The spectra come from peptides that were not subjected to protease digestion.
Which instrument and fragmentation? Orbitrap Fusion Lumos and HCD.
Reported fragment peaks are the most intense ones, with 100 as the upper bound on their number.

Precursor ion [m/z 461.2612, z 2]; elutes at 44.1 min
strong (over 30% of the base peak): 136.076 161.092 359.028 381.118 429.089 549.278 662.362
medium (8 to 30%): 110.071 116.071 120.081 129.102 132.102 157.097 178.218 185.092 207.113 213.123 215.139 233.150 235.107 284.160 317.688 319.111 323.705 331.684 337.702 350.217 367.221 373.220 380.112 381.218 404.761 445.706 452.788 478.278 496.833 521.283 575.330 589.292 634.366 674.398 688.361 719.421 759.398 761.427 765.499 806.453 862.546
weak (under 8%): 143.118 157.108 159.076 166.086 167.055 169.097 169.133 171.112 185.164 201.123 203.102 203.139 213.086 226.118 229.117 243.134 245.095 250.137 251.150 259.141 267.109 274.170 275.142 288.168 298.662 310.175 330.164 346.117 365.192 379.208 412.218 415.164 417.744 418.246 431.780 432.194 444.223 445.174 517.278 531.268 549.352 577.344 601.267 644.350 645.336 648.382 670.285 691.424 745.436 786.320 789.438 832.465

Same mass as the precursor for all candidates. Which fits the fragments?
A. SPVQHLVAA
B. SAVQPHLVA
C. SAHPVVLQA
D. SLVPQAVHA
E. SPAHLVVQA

A, that is, SPVQHLVAA.

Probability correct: 0.99
Interpreted peaks: 110.071 imm H, 157.097 a2, 161.092 y2, 185.092 b2, 275.142 b5++, 284.160 b3, 331.684 b6++, 350.217 int HLV, 365.192 int VQH, 379.208 int QHL, 381.218 b7++, 412.218 b4, 417.744 y8++, 418.246 y8++ isotope, 478.278 int VQHL, 521.283 a5, 531.268 b5-H2O, 549.278 b5, 575.330 int PVQHL, 634.366 a6, 644.350 b6-H2O, 645.336 b6-NH3, 662.362 b6, 674.398 int PVQHLV, 761.427 b7, 832.465 b8